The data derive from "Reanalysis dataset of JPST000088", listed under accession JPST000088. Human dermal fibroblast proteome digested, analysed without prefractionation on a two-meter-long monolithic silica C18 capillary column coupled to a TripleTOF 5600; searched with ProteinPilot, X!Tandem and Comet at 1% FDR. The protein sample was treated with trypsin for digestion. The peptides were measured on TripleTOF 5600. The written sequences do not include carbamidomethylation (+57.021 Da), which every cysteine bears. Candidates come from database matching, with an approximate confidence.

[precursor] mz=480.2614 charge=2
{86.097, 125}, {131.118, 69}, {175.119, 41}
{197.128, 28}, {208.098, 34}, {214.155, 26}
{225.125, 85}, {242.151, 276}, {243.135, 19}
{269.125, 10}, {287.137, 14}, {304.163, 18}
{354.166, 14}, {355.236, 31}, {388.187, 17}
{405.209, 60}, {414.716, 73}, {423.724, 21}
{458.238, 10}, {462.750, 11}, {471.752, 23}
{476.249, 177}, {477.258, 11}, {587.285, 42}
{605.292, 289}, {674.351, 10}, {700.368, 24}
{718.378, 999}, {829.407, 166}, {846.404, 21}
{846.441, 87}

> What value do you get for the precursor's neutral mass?
That works out to 958.508 Da: (m/z − 1.00728) × 2.

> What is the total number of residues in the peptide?
Peptide length = 8 residues.

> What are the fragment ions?
immonium L/I = 86.097 | y1 = 175.119 | a2 = 214.155 | b2-NH3 = 225.125 | b2 = 242.151 | internal LE = 243.135 | y2-NH3 = 287.137 | y2 = 304.163 | b3 = 355.236 | y3-NH3 = 388.187 | y3 = 405.209 | y7-H2O++ = 414.716 | y7++ = 423.724 | y4-H2O = 458.238 | precursor-NH3++ = 471.752 | y4 = 476.249 | y5-H2O = 587.285 | y5 = 605.292 | y6-H2O = 700.368 | y6 = 718.378 | y7-NH3 = 829.407 | y7 = 846.441

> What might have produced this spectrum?
1. LQLEATER - 99%